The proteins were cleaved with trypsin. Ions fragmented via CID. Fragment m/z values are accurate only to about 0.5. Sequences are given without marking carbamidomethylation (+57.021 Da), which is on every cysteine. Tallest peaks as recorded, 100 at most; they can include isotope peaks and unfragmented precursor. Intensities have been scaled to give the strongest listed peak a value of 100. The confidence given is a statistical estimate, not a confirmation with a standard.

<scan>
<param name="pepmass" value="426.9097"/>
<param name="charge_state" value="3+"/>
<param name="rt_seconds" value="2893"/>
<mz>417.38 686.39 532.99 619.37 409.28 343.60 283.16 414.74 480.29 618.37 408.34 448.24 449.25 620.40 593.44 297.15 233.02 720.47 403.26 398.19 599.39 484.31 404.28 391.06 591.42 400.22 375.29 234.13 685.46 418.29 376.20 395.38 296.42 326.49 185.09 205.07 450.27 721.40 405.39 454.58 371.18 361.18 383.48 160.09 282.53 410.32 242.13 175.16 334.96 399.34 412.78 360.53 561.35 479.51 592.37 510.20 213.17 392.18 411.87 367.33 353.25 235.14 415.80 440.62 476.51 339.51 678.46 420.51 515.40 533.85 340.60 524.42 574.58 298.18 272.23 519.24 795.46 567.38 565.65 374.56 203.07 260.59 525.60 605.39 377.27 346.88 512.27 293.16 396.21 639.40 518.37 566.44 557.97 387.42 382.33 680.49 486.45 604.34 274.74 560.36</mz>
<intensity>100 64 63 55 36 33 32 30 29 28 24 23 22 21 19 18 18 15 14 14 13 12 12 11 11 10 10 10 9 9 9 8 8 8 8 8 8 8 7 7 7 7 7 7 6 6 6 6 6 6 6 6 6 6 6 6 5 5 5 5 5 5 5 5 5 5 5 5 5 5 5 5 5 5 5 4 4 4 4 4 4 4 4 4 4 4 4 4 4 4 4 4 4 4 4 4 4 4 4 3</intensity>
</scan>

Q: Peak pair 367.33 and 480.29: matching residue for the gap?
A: Measured gap 112.96 versus residue mass 113.08: a match to leucine or isoleucine (L/I).

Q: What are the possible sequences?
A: TK(+8.01)EIISDIESK(+8.01), confident, 99%

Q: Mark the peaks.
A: y2 at 242.13, y3 at 371.18, y4 at 484.31, y5 at 599.39, y6 at 686.39, y6 2+ at 343.60, y7 2+ at 400.22, b3 at 367.33, b4 at 480.29, b5 at 593.44, b5 2+ at 297.15, b6 at 680.49, b7 at 795.46, b7 2+ at 398.19, y3-H2O at 353.25

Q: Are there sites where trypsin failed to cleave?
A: Zero.

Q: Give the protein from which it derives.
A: Uncharacterized protein (NWMN_1861, A0A0H3K9B0), residues 45 to 55.

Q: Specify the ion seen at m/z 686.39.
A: Peak m/z 686.39 -> y6: the last 6 residues (SDIESK), charge 1+.

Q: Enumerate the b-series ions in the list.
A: b3, b4, b5, b6 and b7.